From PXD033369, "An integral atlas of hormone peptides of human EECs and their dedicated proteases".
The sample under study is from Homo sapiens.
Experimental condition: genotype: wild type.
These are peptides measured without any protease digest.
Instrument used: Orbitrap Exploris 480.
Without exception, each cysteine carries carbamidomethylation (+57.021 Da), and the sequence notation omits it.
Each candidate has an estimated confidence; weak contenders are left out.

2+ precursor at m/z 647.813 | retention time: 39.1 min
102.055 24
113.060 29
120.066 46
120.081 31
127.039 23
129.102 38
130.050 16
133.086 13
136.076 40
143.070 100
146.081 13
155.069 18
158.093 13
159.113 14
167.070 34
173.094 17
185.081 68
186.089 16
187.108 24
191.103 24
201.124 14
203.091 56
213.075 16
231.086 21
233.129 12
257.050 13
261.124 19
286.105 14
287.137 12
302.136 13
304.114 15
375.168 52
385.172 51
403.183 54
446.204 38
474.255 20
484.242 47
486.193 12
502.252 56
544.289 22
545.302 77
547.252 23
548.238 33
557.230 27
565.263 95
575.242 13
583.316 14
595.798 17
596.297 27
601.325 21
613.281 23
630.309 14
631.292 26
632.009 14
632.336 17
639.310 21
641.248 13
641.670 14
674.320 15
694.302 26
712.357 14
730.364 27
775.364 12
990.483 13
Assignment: VSDTVVEPYNAT, 99%
Modifications: none; Calculated monoisotopic mass: 1293.6089 Da; Matched intensity: 51%; Measured neutral mass: 1293.611 Da; Order taken from the database: V1-S2, P8-Y9
Assigned peaks: y1-18 102.055; y1 120.066; Y immonium 136.076; NA-28 internal 158.093; a2 159.113; y2-18 173.094; NA internal 186.089; b2 187.108; y2 191.103; TV internal 201.124; PY-28 internal 233.129; PY internal 261.124; SDT-18 internal 286.105; y3-18 287.137; b3 302.136; SDT internal 304.114; PYN internal 375.168; b4-18 385.172; b4 403.183; PYNA internal 446.204; a5 474.255; b5-18 484.242; b5 502.252; y5-18 547.252; y5-17 548.238; y5 565.263; b6 601.325; y6 694.302; b7-18 712.357; b7 730.364; y7-18 775.364; b9 990.483